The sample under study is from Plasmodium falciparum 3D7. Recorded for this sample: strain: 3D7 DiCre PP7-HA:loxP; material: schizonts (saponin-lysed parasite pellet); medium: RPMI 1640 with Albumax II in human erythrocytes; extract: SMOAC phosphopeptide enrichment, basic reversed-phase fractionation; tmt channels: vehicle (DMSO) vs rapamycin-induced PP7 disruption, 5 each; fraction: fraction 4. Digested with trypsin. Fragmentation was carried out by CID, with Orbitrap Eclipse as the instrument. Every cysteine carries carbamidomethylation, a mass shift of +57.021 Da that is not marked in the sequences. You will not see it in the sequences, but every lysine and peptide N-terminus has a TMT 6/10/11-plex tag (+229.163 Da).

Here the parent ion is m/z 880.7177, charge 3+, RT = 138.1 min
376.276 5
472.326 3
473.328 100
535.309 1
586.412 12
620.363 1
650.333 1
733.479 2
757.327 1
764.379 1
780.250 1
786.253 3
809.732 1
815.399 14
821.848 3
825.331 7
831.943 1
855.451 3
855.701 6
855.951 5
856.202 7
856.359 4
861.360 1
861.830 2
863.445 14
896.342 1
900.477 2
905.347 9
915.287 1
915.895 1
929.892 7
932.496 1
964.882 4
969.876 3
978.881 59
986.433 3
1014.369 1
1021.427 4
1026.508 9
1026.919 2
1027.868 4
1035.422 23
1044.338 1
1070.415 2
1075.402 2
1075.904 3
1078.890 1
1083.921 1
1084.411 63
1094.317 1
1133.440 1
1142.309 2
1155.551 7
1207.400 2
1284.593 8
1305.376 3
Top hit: GTFDNVYEES(+79.97)CES(+79.97)FLPK
Conf.: 0.99
Precursor mass error: +0.1 ppm
Explained intensity: 38%
Organism: Plasmodium falciparum
Interpreted peaks: 473.328: y2, 863.445: b6, 586.412: y3, 1026.508: b7, 1284.593: b9, 1155.551: b8, 376.276: y1, 900.477: y5, 733.479: y4, 764.379: b5, 650.333: b4, 535.309: b3